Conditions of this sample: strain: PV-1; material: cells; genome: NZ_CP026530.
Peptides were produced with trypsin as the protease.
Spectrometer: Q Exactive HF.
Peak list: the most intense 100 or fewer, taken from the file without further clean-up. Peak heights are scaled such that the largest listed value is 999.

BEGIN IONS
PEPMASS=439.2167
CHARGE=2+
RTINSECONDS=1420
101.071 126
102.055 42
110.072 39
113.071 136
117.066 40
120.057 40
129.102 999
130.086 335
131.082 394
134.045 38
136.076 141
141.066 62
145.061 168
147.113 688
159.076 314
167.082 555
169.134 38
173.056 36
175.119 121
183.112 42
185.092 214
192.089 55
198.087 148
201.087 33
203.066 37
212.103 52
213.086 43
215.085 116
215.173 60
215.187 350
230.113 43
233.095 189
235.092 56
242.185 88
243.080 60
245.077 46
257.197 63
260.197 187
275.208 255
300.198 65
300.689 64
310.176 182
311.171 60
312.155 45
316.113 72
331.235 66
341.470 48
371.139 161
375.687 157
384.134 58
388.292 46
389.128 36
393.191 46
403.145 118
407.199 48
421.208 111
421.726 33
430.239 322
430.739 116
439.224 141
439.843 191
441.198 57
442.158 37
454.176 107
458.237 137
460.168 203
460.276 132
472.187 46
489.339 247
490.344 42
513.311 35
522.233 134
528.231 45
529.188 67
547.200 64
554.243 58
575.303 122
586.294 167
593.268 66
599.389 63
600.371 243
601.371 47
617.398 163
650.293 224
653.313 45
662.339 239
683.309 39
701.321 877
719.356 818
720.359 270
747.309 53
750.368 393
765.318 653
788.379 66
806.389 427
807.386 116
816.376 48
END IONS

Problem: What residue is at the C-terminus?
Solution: K, that is, lysine.

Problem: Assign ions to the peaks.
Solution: 147.113 (y1 +K) | 260.197 (y2 +I) | 331.235 (y3 +A) | 460.276 (y4 +E) | 575.303 (y5 +D) | 662.339 (y6 +S) | 719.356 (y7 +G) | 806.389 (y8 +S) | 159.076 (b2 +AS) | 547.200 (b6) | 129.102 (y1-H2O) | 130.086 (y1-NH3) | 242.185 (y2-H2O) | 788.379 (y8-H2O) | 141.066 (b2-H2O) | 198.087 (b3-H2O) | 529.188 (b6-H2O) | 131.082 (a2) | 316.113 (DEA internal) | 389.128 (GSDE internal) | 403.145 (SDEA internal) | 102.055 (imm E) | 720.359 (y7 13C) | 807.386 (y8 13C)

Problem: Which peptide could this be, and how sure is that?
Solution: ASGSDEAIK
Reliability: 0.99

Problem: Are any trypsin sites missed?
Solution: Zero.

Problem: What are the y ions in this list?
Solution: y1, y2, y3, y4, y5, y6, y7 and y8.

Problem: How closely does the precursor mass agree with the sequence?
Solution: Theoretical m/z = 439.2167, thus error = 0.0 ppm.

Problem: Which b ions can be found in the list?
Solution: b2 and b6.